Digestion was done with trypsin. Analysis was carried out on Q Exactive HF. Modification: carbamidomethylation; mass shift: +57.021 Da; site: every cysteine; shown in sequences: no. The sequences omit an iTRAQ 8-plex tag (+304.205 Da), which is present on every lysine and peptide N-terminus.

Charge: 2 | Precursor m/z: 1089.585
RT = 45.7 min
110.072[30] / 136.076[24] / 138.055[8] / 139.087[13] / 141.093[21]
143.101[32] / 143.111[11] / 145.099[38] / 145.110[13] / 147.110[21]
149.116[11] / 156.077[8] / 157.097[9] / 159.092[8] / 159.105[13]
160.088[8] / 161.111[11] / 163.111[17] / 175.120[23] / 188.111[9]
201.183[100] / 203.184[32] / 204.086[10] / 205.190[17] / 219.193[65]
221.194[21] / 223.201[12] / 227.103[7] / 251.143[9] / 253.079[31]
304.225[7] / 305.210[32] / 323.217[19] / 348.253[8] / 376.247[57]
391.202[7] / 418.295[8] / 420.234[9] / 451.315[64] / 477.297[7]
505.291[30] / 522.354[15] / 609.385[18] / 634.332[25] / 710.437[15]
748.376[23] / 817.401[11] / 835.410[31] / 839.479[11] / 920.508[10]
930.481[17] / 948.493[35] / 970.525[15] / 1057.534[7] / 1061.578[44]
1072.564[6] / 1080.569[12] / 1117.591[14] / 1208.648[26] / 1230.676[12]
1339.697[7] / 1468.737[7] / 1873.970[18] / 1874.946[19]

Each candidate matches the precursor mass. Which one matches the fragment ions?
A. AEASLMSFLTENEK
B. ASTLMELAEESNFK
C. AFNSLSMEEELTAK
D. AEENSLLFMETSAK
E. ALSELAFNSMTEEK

D - AEENSLLFMETSAK. How many b and y ions does each candidate match? 3 for A, 3 for B, 3 for C, 18 for D and 2 for E.

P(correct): 99%
Marked peaks:
y1: 451.315
y2: 522.354
y3: 609.385
y4: 710.437
y5: 839.479
y6: 970.525
y7: 1117.591
y8: 1230.676
b1: 376.247
b2: 505.291
b3: 634.332
b4: 748.376
b5: 835.410
b6: 948.493
b7: 1061.578
b8: 1208.648
b9: 1339.697
b10: 1468.737
b5-18: 817.401
b6-18: 930.481
a1: 348.253
a2: 477.297
parent-18^2: 1080.569